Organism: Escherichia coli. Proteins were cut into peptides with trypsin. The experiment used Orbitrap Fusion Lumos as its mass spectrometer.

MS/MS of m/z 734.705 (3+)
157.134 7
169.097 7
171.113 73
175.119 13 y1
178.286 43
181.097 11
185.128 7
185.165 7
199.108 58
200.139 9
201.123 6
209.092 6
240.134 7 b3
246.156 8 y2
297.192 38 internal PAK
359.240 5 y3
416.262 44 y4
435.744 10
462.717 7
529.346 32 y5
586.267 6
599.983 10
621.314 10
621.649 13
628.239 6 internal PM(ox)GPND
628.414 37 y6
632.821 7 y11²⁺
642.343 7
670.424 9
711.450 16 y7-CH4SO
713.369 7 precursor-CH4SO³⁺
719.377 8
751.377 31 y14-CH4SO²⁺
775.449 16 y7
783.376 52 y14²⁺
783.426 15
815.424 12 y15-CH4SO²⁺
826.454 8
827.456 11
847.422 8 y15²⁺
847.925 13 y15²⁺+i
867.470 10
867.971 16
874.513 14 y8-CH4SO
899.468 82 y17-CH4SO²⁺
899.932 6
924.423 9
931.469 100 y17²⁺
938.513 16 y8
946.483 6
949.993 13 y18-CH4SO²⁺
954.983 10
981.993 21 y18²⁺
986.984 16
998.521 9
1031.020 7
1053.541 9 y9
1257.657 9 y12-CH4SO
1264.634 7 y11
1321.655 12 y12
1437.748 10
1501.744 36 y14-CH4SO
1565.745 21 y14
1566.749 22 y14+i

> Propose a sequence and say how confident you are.
AAPTPAKPM(ox)GPNDYM(ox)VIGLAR - firm, 99%

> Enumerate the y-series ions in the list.
y1, y2, y3, y4, y5, y6, y7, y8, y9, y11, y12, y14, y15, y17 and y18.

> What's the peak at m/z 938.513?
m/z 938.513 is assigned as y8, that is, the last 8 residues (YMVIGLAR), charge 1+.

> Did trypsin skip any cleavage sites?
Count: 0.

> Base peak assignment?
The signal at m/z 931.469 corresponds to y17²⁺, namely the last 17 residues (PAKPMGPNDYMVIGLAR), charge 2+.